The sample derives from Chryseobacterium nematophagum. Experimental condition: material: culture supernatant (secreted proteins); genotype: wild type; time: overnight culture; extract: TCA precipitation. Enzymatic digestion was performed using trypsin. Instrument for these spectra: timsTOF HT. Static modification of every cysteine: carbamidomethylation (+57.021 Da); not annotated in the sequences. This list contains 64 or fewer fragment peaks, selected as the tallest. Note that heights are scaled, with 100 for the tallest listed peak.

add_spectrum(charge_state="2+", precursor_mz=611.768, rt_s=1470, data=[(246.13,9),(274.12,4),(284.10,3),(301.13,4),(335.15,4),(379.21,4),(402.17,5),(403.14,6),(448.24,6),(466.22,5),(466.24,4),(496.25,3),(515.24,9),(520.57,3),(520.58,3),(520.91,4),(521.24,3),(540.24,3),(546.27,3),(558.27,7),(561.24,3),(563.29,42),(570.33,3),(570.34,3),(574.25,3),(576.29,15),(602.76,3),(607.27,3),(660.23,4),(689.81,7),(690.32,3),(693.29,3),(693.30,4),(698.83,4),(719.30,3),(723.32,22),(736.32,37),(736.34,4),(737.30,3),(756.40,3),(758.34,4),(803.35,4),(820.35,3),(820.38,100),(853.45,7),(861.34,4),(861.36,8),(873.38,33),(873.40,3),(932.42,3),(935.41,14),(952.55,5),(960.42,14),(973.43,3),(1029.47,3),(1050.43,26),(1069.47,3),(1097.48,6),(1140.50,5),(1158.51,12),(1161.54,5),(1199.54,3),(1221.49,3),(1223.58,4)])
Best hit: TAN(deam)DPCPSGFR [99%]
Molecular formula: C50H75N15O19S | Monoisotopic mass: 1221.5084 Da | Share of listed intensity explained: 46% | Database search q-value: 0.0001 | Residues the ladder does not order: G9-R11
Peak assignments:
379.21  y3
466.24  y4
563.29  y5
723.32  y6
820.38  y7
935.41  y8
1050.43  y9
561.24  y10(2+)
403.14  b4
660.23  b6
448.24  y4-18
546.27  y5-17
803.35  y7-17
402.17  y7-17(2+)
602.76  prec-18(2+)